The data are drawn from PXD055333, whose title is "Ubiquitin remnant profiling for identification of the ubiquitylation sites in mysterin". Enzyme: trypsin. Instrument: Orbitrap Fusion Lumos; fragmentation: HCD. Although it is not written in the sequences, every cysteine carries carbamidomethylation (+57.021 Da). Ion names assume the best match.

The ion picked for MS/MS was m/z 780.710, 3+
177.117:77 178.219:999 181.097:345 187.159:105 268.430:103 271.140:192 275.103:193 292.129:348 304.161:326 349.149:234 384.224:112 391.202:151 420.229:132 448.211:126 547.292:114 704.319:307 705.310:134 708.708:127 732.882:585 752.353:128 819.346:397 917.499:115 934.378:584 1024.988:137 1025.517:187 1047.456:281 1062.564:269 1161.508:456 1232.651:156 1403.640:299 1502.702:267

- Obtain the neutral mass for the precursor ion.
  Applying (m/z − 1.00728) × 3 yields 2339.108 Da.

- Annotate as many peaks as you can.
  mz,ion
271.14,internal-GVN
275.10,b2-NH3
292.13,b2
304.16,y2
349.15,b3
384.22,internal-GVNL
448.21,b4
704.32,y6
819.35,y7
934.38,y8
1024.99,y17^2
1047.46,y9
1161.51,y10
1403.64,y11
1502.70,y12

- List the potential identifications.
  YQGVNLYVK[GG]NLDDGIDDER
ID confidence: 0.99

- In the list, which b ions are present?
  b2, b3 and b4.

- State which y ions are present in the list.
  y2, y6, y7, y8, y9, y10, y11, y12 and y17.